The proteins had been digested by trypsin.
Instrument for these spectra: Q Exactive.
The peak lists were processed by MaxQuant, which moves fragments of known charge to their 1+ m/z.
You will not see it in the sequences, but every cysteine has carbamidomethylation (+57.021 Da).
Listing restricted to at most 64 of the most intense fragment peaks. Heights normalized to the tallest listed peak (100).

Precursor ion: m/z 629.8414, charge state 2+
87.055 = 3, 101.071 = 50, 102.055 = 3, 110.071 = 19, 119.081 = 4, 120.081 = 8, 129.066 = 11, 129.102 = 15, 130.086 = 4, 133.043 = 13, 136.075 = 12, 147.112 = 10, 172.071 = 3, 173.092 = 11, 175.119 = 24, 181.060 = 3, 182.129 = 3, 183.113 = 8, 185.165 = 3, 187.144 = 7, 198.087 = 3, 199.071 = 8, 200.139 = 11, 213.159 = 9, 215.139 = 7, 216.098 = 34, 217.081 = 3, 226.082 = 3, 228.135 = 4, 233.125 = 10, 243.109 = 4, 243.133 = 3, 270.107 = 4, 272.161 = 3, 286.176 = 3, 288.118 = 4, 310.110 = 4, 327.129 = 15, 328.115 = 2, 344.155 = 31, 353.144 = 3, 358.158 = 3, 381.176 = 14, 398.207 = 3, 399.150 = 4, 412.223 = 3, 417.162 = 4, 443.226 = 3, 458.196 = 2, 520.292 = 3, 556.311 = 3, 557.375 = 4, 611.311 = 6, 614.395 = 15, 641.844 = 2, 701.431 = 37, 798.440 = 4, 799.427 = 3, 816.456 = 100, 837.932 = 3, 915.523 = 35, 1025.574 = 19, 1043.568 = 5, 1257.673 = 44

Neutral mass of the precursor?
The expression (m/z − 1.00728) × 2 evaluates to 1257.668 Da.

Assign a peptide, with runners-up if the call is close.
TNQVN[Deamidated]SGGVLLR
ID confidence: 99%

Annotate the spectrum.
87.055: Imm-N | 101.071: Imm-Q | 175.119: y1+ | 185.165: VL-CO internal | 198.087: b2-H2O+ | 199.071: b2-NH3+ | 200.139: QV-CO internal | 213.159: VL internal | 216.098: b2+ | 228.135: QV internal | 243.109: NQ internal | 327.129: b3-NH3+ | 344.155: b3+ | 443.226: b4+ | 557.375: y5+ | 614.395: y6+ | 701.431: y7+ | 798.440: y8-H2O+ | 799.427: y8-NH3+ | 816.456: y8+ | 915.523: y9+ | 1025.574: y10-H2O+

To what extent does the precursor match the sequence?
The error is +0.4 ppm, given a calculated m/z of 629.8411.